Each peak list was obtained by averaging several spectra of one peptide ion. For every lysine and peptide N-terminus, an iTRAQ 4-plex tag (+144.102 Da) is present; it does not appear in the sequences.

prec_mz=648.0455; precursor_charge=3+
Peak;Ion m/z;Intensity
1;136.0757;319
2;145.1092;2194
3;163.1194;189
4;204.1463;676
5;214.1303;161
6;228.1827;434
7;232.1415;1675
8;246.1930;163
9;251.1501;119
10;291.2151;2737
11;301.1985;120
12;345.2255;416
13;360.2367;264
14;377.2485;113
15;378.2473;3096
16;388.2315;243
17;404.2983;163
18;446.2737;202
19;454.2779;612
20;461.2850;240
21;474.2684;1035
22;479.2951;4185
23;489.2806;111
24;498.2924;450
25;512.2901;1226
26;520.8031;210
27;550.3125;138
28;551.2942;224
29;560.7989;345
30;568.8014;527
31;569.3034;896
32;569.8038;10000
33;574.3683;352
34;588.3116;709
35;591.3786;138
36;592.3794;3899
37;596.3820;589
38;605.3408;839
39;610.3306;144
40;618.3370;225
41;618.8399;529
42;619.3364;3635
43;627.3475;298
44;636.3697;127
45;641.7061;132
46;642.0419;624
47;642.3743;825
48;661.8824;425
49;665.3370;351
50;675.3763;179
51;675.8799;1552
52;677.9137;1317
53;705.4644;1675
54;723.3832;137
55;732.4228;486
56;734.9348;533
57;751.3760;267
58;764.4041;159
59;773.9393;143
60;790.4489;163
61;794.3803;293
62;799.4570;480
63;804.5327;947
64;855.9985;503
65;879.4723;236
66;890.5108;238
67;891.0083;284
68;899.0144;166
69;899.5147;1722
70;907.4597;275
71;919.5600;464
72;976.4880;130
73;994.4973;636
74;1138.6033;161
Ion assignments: 291.2151 [y1], 378.2473 [y2], 479.2951 [y3], 592.3794 [y4], 705.4644 [y5], 804.5327 [y6], 919.5600 [y7], 596.3820 [y8++], 677.9137 [y9++], 734.9348 [y10++], 799.4570 [y11++], 855.9985 [y12++], 232.1415 [b1], 345.2255 [b2], 474.2684 [b3], 588.3116 [b4], 751.3760 [b5], 512.2901 [b6++], 1138.6033 [b7], 569.8038 [b7++], 619.3364 [b8++], 675.8799 [b9++], 732.4228 [b10++], 360.2367 [y2-H2O], 461.2850 [y3-H2O], 574.3683 [y4-H2O], 790.4489 [y11-H2O++], 560.7989 [b7-H2O++], 610.3306 [b8-H2O++], 773.9393 [b11-H2O++], 204.1463 [a1], 446.2737 [a3], 723.3832 [a5], 642.0419 [precursor-H2O+++], 642.3743 [precursor-NH3+++], 388.2315 [KD internal], 550.3125 [NYK internal], 551.2942 [YKD internal], 665.3370 [NYKD internal], 136.0757 [immonium Y], 145.1092 [intact tag]
Call: SIENYKDVILTSK 99%
Modifications: only the fixed ones
Calculated monoisotopic mass: 1941.1148 Da
Backbone bonds with an ion: 12 of 12
Source protein: Phosphoglycerate kinase (PGK, P27362)
Position in protein: 319-331
Order not fixed by the main ion series: none

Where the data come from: Material from Plasmodium falciparum was analysed. Fragmentation: HCD.